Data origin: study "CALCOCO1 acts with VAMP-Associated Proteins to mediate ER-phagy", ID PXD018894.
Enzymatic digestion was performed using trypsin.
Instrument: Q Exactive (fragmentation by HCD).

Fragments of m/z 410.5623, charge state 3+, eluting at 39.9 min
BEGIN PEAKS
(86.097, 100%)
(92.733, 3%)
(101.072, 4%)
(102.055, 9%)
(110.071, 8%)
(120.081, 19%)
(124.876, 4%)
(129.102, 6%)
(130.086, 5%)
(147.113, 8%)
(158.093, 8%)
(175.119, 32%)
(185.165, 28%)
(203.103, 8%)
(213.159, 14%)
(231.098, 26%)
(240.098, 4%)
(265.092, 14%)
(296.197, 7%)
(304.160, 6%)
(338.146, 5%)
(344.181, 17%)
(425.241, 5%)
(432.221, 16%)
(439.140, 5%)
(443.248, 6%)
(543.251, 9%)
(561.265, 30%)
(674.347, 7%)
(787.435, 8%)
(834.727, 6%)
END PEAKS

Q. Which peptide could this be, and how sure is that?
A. VLTELLEQER (high)

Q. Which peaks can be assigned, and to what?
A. y1 = 175.12, y2 = 304.16, y3 = 432.22, y4 = 561.27, y5 = 674.35, y6 = 787.44, b2 = 213.16, b4 = 443.25, y1-NH3 = 158.09, y4-H2O = 543.25, b3-H2O = 296.20, b4-H2O = 425.24, a2 = 185.17, TE-CO internal = 203.10, TE internal = 231.10, LTE internal = 344.18, imm. L/I = 86.10, imm. Q = 101.07, imm. E = 102.06

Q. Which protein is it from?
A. Treacle protein (TCOF1, Q13428), residues 1318 to 1327.

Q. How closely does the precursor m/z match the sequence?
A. Compared with the calculated m/z (410.5627), the error amounts to -1.0 ppm.